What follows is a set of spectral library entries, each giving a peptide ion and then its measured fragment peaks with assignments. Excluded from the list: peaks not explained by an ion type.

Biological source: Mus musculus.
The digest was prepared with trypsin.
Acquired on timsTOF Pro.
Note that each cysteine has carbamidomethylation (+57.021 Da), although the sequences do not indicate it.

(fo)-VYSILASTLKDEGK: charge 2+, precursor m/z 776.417
291.136 4 b2
360.156 12 b3-18
378.168 8 b3
448.202 2 y4
463.256 1 a4
473.240 15 b4-18
491.249 9 b4
576.298 6 y5
604.333 11 b5
675.368 4 b6
689.380 4 y6
762.408 1 b7
790.430 6 y7
859.454 2 y8-18
877.461 20 y8
948.499 29 y9
1043.575 1 y10-18
1061.586 25 y10
1174.672 6 y11
1261.705 9 y12
1424.759 2 y13
1551.826 100 prec
Confidence in the match: very likely

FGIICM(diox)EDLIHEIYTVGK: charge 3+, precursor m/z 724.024
318.182 23 b3
403.270 8 a4
431.267 7 b4
567.311 8 y5
618.300 4 y15(3+)
680.395 10 y6
802.386 3 b13(2+)
809.439 19 y7
861.399 6 y14-18(2+)
946.496 34 y8
983.489 4 y16(2+)
1059.577 6 y9
1172.664 10 y10
1416.732 14 y12
1722.793 9 y14-17
1739.805 18 y14
1852.903 27 y15
1965.977 9 y16
2022.989 7 y17
2170.058 100 prec
Confidence in the match: very likely